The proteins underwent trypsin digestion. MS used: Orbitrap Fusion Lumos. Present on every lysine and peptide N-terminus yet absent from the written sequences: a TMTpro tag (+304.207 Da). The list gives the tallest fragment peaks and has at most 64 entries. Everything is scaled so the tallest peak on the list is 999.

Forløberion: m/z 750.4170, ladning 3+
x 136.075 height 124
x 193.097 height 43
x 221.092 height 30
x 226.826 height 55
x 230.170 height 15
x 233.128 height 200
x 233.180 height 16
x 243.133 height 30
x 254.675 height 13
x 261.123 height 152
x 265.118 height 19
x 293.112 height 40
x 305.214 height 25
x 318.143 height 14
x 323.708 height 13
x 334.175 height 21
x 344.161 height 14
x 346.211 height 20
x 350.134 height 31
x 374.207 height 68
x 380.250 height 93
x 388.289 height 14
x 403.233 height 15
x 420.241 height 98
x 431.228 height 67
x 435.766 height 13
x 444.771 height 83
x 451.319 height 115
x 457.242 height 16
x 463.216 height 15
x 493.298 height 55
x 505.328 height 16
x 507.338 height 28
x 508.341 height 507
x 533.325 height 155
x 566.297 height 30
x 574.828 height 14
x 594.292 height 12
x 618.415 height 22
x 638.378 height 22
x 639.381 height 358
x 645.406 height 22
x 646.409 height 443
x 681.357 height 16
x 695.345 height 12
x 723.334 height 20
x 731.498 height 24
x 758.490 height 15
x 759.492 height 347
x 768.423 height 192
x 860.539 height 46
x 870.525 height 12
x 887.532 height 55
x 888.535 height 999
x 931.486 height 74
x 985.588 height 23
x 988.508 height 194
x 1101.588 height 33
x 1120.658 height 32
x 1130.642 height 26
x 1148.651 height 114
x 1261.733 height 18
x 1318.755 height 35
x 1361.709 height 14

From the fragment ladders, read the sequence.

Precursor (3+) at m/z 750.4170: neutral mass 2248.229 Da.

For the y series, read from the C-terminus and start from water plus a proton (19.018):
y1 451.319: +432.301 = K(+304.21)
y2 508.341: +57.022 = G
y3 639.381: +131.040 = M
y4 768.423: +129.042 = E
y5 931.486: +163.063 = Y
y6 988.508: +57.022 = G
y7 1101.588: +113.080 = L/I
y9 1361.709: +260.121 = possibly L/I + M(+15.99), or P + Y (order not shown)
From the end of the y ladder to the whole peptide (MH+): 887.53 = a stretch that the mass alone does not identify

Start at 1.007 (a proton) and follow the b series from the N-terminus:
b1 420.241: +419.234 = D with the terminal +304.21
b2 533.325: +113.084 = L/I
b3 646.409: +113.084 = L/I
b4 759.492: +113.083 = L/I
b5 888.535: +129.043 = E
b6 985.588: +97.053 = P
b7 1148.651: +163.063 = Y
b8 1261.733: +113.082 = L/I
b9 1318.755: +57.022 = G

Result: DILLEPYLGYEMGK, 2248.231 Da (calculated). Caveat: nothing in these steps tells L from I.

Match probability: 0.99
Ions assigned: y1 451.319; y2 508.341; y2²⁺ 254.675; y3 639.381; y4 768.423; y5 931.486; y6 988.508; y7 1101.588; y9 1361.709; y9²⁺ 681.357; b1 420.241; b2 533.325; b3 646.409; b4 759.492; b5 888.535; b6 985.588; b7 1148.651; b8 1261.733; b9 1318.755; y5-H2O²⁺ 457.242; b5-H2O 870.525; b7-H2O 1130.642; a2 505.328; a3 618.415; a4 731.498; a5 860.539; a7 1120.658; int. GY-CO 193.097; int. GY 221.092; int. PY-CO 233.128; int. LE 243.133; int. PY 261.123; int. YE-CO 265.118; int. YE 293.112; int. YLG 334.175; int. GYE 350.134; int. PYL 374.207; int. PYLG 431.228; int. LGYE 463.216; int. PYLGY 594.292; int. PYLGYE 723.334; imm. Y 136.075; cleaved tag 305.214